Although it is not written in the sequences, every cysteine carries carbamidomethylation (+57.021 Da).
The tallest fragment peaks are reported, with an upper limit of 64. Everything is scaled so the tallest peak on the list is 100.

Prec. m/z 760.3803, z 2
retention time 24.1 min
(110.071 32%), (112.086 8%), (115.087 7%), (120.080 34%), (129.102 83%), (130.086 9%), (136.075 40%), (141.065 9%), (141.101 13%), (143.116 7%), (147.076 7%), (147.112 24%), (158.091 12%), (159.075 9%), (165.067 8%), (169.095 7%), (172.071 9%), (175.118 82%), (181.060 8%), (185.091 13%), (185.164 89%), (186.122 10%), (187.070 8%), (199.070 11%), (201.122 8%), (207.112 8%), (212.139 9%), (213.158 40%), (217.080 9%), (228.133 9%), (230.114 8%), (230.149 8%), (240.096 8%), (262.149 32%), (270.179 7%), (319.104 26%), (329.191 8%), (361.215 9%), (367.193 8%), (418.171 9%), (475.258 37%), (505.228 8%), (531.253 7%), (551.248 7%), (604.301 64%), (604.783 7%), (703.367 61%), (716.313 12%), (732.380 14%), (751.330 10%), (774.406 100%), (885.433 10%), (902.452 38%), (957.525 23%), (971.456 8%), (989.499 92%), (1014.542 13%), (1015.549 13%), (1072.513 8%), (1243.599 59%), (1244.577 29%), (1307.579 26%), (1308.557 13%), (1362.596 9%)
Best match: LVGNM(ox)SQAVENVSR
Estimated probability: 99%
Other contenders: nothing close
Chemical formula: C61H106N20O23S
Precursor error: +0.0 ppm
Bonds covered: 11 of 13
Protein: ABC transporter (PHATRDRAFT_43299, B7FRS8)
Protein positions: 445-458
Protein's organism: Phaeodactylum tricornutum
Assignments: 175.118: y(1), 262.149: y(2), 361.215: y(3), 475.258: y(4), 604.301: y(5), 703.367: y(6), 774.406: y(7), 902.452: y(8), 989.499: y(9), 1307.579: y(12), 213.158: b(2), 270.179: b(3), 531.253: b(5), 158.091: y(1)-NH3, 885.433: y(8)-NH3, 1243.599: y(12)-CH4SO, 367.193: b(4)-NH3, 185.164: a(2), 172.071: internal GN, 319.104: internal GNM(ox), 418.171: internal VGNM(ox), 112.086: immonium R-NH3

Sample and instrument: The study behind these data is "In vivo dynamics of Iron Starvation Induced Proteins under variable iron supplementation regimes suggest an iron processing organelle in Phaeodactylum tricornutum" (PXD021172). The sample derives from Phaeodactylum tricornutum. Sample conditions: material: cells. Enzyme: trypsin. Source instrument: Q Exactive Plus.